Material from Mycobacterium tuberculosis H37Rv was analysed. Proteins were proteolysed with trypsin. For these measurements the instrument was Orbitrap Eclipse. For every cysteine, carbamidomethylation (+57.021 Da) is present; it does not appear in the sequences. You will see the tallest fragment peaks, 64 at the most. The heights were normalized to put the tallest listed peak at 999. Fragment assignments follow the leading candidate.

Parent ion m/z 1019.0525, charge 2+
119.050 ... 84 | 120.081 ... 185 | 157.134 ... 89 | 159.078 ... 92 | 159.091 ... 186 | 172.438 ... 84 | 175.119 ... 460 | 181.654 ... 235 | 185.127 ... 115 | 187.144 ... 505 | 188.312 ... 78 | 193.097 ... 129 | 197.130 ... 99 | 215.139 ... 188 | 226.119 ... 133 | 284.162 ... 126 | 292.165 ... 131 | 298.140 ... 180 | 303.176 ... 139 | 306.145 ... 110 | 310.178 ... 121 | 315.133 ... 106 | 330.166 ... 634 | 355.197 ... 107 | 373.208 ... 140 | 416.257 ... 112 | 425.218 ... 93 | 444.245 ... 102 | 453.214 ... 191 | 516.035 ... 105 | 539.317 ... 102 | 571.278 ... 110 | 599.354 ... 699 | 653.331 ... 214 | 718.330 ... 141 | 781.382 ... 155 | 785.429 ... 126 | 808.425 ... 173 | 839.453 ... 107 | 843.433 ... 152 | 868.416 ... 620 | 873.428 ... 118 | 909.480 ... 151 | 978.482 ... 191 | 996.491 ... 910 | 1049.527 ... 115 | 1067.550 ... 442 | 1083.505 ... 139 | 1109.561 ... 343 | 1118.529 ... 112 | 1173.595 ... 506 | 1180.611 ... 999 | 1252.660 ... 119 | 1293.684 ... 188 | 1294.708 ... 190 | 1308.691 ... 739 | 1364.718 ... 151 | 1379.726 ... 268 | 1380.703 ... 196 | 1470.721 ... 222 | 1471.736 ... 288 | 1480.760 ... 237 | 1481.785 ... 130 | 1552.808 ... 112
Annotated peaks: [(175.119, "y(1)"), (284.162, "b(3)-H2O"), (303.176, "y(3)"), (355.197, "b(4)-H2O"), (373.208, "b(4)"), (416.257, "y(4)"), (539.317, "b(6)-H2O"), (808.425, "y(8)"), (839.453, "b(10)-H2O"), (909.480, "y(9)"), (978.482, "y(10)-H2O"), (1049.527, "y(11)-H2O"), (1067.550, "y(11)"), (1180.611, "y(12)"), (1308.691, "y(14)"), (1379.726, "y(15)"), (1480.760, "y(16)")]
Best match: STIALATAGALASTGTAYLGAR (98%)
Modifications: none | Elemental formula: C88H149N25O30 | Matched intensity: 32% | Bonds covered: 11 of 21 | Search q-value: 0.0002 | Source protein: GDSL-like esterase Rv1075c (Rv1075c, O53423) | Protein positions: 5-26 | Species: Mycobacterium tuberculosis | Neutral mass: 2036.090 Da
Likely also present: TLDMWATALEANKDQAIAIQSQTVYDR [z=3] - b(2) 215.139, b(3) 330.166, y(6) 781.382, y(7) 868.416, y(9) 1109.561, y(11) 1293.684, y(12) 1364.718